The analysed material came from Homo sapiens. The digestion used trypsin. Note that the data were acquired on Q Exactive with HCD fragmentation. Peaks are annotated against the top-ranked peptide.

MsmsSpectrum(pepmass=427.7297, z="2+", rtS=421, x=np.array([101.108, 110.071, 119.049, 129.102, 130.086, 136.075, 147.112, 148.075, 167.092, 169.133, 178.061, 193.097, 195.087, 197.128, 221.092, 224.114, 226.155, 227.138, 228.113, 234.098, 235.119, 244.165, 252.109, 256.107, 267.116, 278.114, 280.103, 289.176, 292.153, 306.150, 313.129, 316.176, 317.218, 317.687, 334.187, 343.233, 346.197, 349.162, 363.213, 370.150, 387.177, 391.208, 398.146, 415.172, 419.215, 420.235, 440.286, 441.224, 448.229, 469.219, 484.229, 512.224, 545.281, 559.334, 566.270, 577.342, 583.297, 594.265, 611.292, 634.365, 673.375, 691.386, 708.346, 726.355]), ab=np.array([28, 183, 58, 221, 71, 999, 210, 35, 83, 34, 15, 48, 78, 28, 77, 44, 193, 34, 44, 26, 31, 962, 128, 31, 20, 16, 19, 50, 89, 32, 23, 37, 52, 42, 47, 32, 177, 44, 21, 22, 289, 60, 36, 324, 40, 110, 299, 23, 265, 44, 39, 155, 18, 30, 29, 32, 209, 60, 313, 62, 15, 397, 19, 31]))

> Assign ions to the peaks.
y1: 147.112
y2: 244.165
y3: 343.233
y4: 440.286
y5: 577.342
y5²⁺: 289.176
y6: 634.365
y6²⁺: 317.687
y7: 691.386
y7²⁺: 346.197
b2: 221.092
b3: 278.114
b4: 415.172
b5: 512.224
b6: 611.292
b6²⁺: 306.150
b7: 708.346
y1-H2O: 129.102
y1-NH3: 130.086
y2-H2O: 226.155
y2-NH3: 227.138
a2: 193.097
a4: 387.177
a5: 484.229
a6: 583.297
p-NH3²⁺: 419.215
internal GH-CO: 167.092
internal PV-CO: 169.133
internal GH: 195.087
internal PV: 197.128
internal HP: 235.119
internal GGH: 252.109
internal HPV: 334.187
internal GGHP: 349.162
internal GHPV: 391.208
imm K: 101.108
imm H: 110.071
imm Y: 136.075

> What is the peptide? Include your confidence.
YGGHPVPK
Reliability: 99%

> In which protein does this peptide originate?
Filamin-C (FLNC, Q14315), residues 1230 to 1237.

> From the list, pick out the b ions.
b2, b3, b4, b5, b6 and b7.

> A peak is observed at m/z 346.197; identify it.
m/z 346.197 is identified as y7²⁺, representing the last 7 residues (GGHPVPK), charge 2+.

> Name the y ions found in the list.
y1, y2, y3, y4, y5, y6 and y7.